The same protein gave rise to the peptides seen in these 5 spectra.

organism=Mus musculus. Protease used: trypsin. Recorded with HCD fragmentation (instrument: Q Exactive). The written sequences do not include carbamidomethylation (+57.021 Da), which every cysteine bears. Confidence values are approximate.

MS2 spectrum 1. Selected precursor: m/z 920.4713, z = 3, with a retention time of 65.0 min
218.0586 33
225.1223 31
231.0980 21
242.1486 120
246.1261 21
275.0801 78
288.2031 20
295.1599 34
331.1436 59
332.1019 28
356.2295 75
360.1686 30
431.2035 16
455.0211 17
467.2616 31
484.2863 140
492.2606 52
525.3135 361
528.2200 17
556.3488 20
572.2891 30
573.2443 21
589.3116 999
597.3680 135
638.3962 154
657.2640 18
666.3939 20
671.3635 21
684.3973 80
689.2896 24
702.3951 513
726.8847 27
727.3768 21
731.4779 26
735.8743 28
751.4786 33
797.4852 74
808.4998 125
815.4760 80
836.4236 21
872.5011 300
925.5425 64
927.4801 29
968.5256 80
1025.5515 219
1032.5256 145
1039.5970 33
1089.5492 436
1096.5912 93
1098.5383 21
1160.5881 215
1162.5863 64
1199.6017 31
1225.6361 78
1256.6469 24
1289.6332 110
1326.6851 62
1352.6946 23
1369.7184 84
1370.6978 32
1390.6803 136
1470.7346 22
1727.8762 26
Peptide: IQK[GG]LSLQNCGLTEAGCGILPGM[Oxidation]LR
ID confidence: firm
Marked peaks: int(CG) (218.0586), b2-NH3 (225.1223), int(TE) (231.0980), b2 (242.1486), int(NC) (275.0801), y2 (288.2031), y5++ (295.1599), int(CGL) (331.1436), int(NCG) (332.1019), int(K[GG]L) (356.2295), b3-NH3 (467.2616), b3 (484.2863), y4 (492.2606), y5-CH4SO (525.3135), y5-NH3 (572.2891), y5 (589.3116), b4 (597.3680), y6-CH4SO (638.3962), b5-H2O (666.3939), b5 (684.3973), y6 (702.3951), b12-H2O++ (726.8847), b12-NH3++ (727.3768), y7-CH4SO (751.4786), b6 (797.4852), y8-CH4SO (808.4998), y7 (815.4760), y8 (872.5011), b7 (925.5425), y9-CH4SO (968.5256), y10-CH4SO (1025.5515), y9 (1032.5256), b8 (1039.5970), y10 (1089.5492), y11-CH4SO (1096.5912), y11 (1160.5881), b9 (1199.6017), y12-CH4SO (1225.6361), b10 (1256.6469), y12 (1289.6332), y13-CH4SO (1326.6851), b11-NH3 (1352.6946), b11 (1369.7184), y13 (1390.6803), b15 (1727.8762)

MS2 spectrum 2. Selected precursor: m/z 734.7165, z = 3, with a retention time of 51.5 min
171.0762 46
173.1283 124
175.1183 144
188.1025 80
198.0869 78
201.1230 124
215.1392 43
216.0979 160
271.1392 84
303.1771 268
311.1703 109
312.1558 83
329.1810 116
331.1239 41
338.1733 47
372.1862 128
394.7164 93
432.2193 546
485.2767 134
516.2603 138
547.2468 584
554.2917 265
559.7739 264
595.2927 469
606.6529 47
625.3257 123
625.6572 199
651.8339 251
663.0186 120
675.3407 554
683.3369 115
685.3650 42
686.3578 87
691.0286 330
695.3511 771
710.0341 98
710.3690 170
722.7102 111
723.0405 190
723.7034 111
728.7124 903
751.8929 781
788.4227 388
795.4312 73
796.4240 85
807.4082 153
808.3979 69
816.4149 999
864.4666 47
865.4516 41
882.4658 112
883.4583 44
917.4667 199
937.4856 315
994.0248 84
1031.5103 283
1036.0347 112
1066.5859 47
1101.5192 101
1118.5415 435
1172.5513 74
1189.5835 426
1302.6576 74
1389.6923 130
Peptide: QSLK[GG]ELSLASNELKDEGAR
ID confidence: firm
Marked peaks: int(SL-CO) (173.1283), y1 (175.1183), a2 (188.1025), b2-H2O (198.0869), int(SL) (201.1230), b2 (216.0979), y3 (303.1771), b3-H2O (311.1703), b3-NH3 (312.1558), b3 (329.1810), int(SNE) (331.1239), y6++ (338.1733), int(K[GG]E) (372.1862), y7++ (394.7164), y4 (432.2193), y9++ (516.2603), y5 (547.2468), b4-NH3 (554.2917), y10++ (559.7739), y11++ (595.2927), y16+++ (625.3257), y16+++ isotope (625.6572), y12++ (651.8339), y17+++ (663.0186), y6 (675.3407), b5-NH3 (683.3369), y13++ (695.3511), precursor-H2O+++ (728.7124), y14++ (751.8929), y7 (788.4227), b6-H2O (795.4312), b6-NH3 (796.4240), y15-H2O++ (807.4082), y15++ (816.4149), b7-H2O (882.4658), b7-NH3 (883.4583), y8 (917.4667), y16++ (937.4856), y17++ (994.0248), y9 (1031.5103), b9-H2O (1066.5859), y10-NH3 (1101.5192), y10 (1118.5415), y11-NH3 (1172.5513), y11 (1189.5835), y12 (1302.6576), y13 (1389.6923)

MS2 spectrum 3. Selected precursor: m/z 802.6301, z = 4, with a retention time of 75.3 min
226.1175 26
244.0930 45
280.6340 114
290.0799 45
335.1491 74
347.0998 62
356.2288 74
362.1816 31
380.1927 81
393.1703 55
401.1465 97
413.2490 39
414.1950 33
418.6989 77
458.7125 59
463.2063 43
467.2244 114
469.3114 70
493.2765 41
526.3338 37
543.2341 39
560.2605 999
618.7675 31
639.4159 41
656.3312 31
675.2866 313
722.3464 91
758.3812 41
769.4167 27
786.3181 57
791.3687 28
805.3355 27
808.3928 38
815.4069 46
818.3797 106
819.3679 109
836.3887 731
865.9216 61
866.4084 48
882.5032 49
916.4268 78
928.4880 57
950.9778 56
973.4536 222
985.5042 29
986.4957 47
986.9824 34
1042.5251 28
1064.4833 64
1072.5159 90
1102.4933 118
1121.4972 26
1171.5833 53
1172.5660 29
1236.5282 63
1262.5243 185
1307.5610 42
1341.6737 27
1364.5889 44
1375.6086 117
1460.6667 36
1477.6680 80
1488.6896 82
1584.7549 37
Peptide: ELHLNDNPMGDAGLK[GG]LLCEGLQDPQCR
ID confidence: firm
Marked peaks: int(PQ) (226.1175), int(QD) (244.0930), y4++ (280.6340), int(CE) (290.0799), y2 (335.1491), int(CEG) (347.0998), int(LK[GG]) (356.2288), b3-H2O (362.1816), b3 (380.1927), y6-H2O++ (393.1703), int(PMGD) (401.1465), int(GLK[GG]) (413.2490), int(GLQD) (414.1950), b7++ (418.6989), y7++ (458.7125), y3 (463.2063), b8++ (467.2244), int(LK[GG]L) (469.3114), b4 (493.2765), int(GLK[GG]L) (526.3338), y4-NH3 (543.2341), y4 (560.2605), b11++ (618.7675), y5 (675.2866), b6 (722.3464), y6-NH3 (786.3181), y20+++ (791.3687), a7 (808.3928), b7-H2O (818.3797), b7-NH3 (819.3679), b7 (836.3887), y13++ (865.9216), y7 (916.4268), y15++ (950.9778), y8 (973.4536), y16++ (986.4957), b9 (1064.4833), y18++ (1072.5159), y9 (1102.4933), b10 (1121.4972), b11 (1236.5282), y10 (1262.5243), b12 (1307.5610), b13 (1364.5889), y11 (1375.6086), b14 (1477.6680), y12 (1488.6896)

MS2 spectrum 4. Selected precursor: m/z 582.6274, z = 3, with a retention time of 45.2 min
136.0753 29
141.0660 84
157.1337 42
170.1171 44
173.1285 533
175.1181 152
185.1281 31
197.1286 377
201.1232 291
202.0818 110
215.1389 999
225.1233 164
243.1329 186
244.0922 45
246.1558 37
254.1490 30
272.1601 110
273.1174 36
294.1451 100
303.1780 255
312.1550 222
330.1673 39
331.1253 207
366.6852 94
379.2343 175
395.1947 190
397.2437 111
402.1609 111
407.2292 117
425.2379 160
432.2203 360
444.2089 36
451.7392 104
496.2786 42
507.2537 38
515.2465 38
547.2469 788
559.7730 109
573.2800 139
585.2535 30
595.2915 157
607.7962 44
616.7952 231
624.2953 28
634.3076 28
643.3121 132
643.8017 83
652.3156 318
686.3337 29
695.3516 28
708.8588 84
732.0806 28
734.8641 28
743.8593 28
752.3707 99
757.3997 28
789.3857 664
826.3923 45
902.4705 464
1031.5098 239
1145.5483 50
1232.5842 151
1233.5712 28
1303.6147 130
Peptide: ELSLASNELK[GG]DEGAR
ID confidence: firm
Marked peaks: int(LA-CO) (157.1337), int(LS-CO) (173.1285), y1 (175.1181), int(LA) (185.1281), int(LS) (201.1232), int(SN) (202.0818), a2 (215.1389), b2-H2O (225.1233), b2 (243.1329), int(NE) (244.0922), y2 (246.1558), int(SLA-H2O) (254.1490), int(SLA) (272.1601), int(ASN) (273.1174), y3 (303.1780), b3-H2O (312.1550), b3 (330.1673), int(SNE) (331.1253), y6++ (395.1947), int(ASNE) (402.1609), b4-H2O (425.2379), y4 (432.2203), int(SNEL) (444.2089), y7++ (451.7392), b5-H2O (496.2786), y8-H2O++ (507.2537), y5 (547.2469), y9++ (573.2800), y10-H2O++ (607.7962), y10++ (616.7952), y11-H2O++ (643.3121), y11-NH3++ (643.8017), y11++ (652.3156), y12++ (708.8588), y13-NH3++ (743.8593), y13++ (752.3707), y6 (789.3857), b8-H2O (826.3923), y7 (902.4705), y8 (1031.5098), y9 (1145.5483), y10 (1232.5842), y11 (1303.6147)

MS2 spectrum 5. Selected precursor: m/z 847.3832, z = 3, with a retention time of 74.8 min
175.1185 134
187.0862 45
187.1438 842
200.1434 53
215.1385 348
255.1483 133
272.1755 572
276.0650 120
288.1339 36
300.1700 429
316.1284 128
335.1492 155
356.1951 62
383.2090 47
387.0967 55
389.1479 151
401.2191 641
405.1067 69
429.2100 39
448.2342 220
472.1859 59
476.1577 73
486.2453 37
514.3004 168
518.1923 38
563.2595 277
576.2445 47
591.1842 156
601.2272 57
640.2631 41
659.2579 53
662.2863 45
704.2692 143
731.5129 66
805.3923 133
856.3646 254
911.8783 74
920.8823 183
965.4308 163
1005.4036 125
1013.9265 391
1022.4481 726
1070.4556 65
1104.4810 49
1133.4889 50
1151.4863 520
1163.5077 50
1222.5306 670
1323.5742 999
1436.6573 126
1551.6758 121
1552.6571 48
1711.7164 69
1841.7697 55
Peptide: TLWLWECDITAEGCK[GG]DLCR
ID confidence: firm
Marked peaks: y1 (175.1185), a2 (187.1438), b2 (215.1385), int(LW-CO) (272.1755), int(CD) (276.0650), int(WE-CO) (288.1339), int(LW) (300.1700), int(WE) (316.1284), y2 (335.1492), b3-H2O (383.2090), int(ECD-H2O) (387.0967), int(CDI) (389.1479), b3 (401.2191), int(ECD) (405.1067), int(LWE) (429.2100), y3 (448.2342), int(WEC) (476.1577), int(WLW) (486.2453), b4 (514.3004), int(ECDI) (518.1923), y4 (563.2595), y8++ (576.2445), int(WECD) (591.1842), y10++ (662.2863), y5 (805.3923), y13++ (856.3646), y14-H2O++ (911.8783), y14++ (920.8823), y6 (965.4308), y15-NH3++ (1005.4036), y15++ (1013.9265), y7 (1022.4481), y16++ (1070.4556), b8 (1104.4810), y8-H2O (1133.4889), y8 (1151.4863), y17++ (1163.5077), y9 (1222.5306), y10 (1323.5742), y11 (1436.6573), y12 (1551.6758), y13 (1711.7164)

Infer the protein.
Ribonuclease inhibitor (Rnh1, Q91VI7).

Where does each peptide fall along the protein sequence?
IQKLSLQNCGLTEAGCGILPGMLR (82-105), ELHLNDNPMGDAGLKLLCEGLQDPQCR (112-138), TLWLWECDITAEGCKDLCR (255-273), QSLKELSLASNELKDEGAR (279-297), ELSLASNELKDEGAR (283-297).

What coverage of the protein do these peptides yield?
The protein has 456 residues and they cover 89 of them (20%).